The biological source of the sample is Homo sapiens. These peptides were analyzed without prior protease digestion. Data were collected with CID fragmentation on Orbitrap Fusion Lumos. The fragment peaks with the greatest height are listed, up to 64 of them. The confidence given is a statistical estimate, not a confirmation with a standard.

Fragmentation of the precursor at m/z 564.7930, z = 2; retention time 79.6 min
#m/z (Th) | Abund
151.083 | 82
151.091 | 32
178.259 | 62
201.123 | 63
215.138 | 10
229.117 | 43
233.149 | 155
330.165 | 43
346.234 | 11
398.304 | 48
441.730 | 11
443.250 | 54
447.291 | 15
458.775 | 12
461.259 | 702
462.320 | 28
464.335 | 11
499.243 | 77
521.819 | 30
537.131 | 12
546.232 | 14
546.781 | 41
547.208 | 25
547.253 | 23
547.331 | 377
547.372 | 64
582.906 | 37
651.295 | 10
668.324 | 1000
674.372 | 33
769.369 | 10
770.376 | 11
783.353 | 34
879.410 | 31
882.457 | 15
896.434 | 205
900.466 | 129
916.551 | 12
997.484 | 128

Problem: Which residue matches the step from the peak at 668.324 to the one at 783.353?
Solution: The observed gap, 115.029, agrees with the residue mass of aspartate (D), 115.027.

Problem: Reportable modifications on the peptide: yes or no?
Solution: No modification to report.

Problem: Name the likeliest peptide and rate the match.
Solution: DIPENVDITL (prob. 0.99)

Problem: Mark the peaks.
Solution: 233.149 y2, 346.234 y3, 461.259 y4, 674.372 y6, 900.466 y8, 229.117 b2, 668.324 b6, 783.353 b7, 896.434 b8, 997.484 b9, 215.138 y2-H2O, 443.250 y4-H2O, 882.457 y8-H2O, 651.295 b6-NH3, 879.410 b8-NH3, 201.123 a2, 330.165 int(DIT)